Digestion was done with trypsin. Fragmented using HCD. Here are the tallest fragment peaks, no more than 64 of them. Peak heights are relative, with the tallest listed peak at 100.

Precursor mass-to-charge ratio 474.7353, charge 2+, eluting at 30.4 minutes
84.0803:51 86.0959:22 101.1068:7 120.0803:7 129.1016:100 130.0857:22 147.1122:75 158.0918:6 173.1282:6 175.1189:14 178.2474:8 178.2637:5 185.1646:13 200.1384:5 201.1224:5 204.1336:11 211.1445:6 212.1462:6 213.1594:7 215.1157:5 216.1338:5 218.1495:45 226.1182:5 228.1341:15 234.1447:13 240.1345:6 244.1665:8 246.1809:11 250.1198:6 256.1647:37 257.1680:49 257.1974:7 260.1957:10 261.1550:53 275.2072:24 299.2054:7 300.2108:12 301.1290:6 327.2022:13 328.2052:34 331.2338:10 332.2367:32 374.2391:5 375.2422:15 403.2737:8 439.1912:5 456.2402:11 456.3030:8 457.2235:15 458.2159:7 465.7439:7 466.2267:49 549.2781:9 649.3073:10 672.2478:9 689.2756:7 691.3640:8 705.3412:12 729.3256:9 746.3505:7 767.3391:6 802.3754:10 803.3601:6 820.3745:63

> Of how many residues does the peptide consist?
The peptide is 8 residues long.

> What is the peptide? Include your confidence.
KDDDNTLK
Estimated probability: 95%
Close rivals: none

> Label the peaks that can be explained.
147.1122 is y1, 260.1957 is y2, 705.3412 is y6, 820.3745 is y7, 689.2756 is b6, 129.1016 is y1-H2O, 130.0857 is y1-NH3, 226.1182 is b2-H2O, 672.2478 is b6-NH3, 101.1068 is a1, 216.1338 is a2, 466.2267 is prec-NH3 2+, 84.0803 is immonium K-NH3, 86.0959 is immonium L/I

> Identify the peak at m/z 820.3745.
It is y7 at m/z 820.3745: the last 7 residues (DDDNTLK), charge 1+.

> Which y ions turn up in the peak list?
y1, y2, y6 and y7.